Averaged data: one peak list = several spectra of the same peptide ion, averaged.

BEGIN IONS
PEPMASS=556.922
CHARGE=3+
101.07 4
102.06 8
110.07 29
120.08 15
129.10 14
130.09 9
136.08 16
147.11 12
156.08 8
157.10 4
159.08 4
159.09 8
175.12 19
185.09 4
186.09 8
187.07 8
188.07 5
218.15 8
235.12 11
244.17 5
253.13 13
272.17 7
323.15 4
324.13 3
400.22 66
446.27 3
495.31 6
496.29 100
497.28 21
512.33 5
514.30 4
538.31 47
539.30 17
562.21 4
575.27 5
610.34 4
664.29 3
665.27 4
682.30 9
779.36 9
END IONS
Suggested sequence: WATHGEPSEVNAHPH
Est. probability: 90%
Alternatives: none found
Modifications: none | Calculated monoisotopic mass: 1667.7441 Da | Share of listed intensity explained: 19% | Cleavages seen: 5 of 14 | Source protein: Glutamine--fructose-6-phosphate aminotransferase [isomerizing] (glmS, P17169) | Protein positions: 75-89 | Protein's organism: Escherichia coli | Residues whose order the peaks leave open: W1-E6, S8-V10, N11-H13
Interpreted peaks: y1+ (156.08) | y2+ (253.13) | y5+ (575.27) | b6+ (682.30) | b7+ (779.36) | y2-H2O+ (235.12) | Imm-E (102.06) | Imm-H (110.07) | Imm-W (159.09)

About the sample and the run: Origin (species): Escherichia coli. Dissociation method: HCD.